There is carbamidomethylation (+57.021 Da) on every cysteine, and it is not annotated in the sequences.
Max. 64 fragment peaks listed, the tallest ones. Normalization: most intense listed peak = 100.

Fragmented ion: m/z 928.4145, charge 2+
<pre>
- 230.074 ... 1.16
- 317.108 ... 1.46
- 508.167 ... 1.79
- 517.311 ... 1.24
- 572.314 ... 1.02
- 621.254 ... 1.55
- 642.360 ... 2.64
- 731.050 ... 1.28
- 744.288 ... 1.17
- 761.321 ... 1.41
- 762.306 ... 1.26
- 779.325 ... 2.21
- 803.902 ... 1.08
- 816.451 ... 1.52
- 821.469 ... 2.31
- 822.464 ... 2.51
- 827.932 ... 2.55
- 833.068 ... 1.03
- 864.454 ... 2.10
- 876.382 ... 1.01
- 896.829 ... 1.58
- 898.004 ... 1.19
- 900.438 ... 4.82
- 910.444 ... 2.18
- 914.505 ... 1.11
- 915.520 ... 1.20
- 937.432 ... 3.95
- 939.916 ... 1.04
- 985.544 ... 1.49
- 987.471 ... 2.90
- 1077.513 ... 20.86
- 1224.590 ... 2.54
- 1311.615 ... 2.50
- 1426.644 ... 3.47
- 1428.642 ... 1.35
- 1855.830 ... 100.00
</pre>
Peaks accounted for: prec at 1855.830, y9 at 1077.513, y12 at 1426.644, y10 at 1224.590, y11 at 1311.615, b7 at 779.325, b3 at 317.108, b7-H2O at 761.321, b7-NH3 at 762.306, b8 at 876.382
Peptide call: DSNIDSFPTMMEAIER
ID confidence: 0.90
Mods: none | Molecular formula: C77H122N20O29S2 | Monoisotopic mass: 1854.8128 Da | Mass error: +0.9 ppm | Bonds covered: 6 of 15 | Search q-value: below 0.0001 | Protein: Succinate--CoA ligase [ADP-forming] subunit beta (sucC, A0A1N5VES4) | Position in protein: 345-360 | Precursor neutral mass: 1854.814 Da | Order not shown by the fragments: D1-N3, T9-R16

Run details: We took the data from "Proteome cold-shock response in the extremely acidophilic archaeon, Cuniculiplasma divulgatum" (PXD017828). The sample was prepared from Cuniculiplasma divulgatum. Digested with trypsin.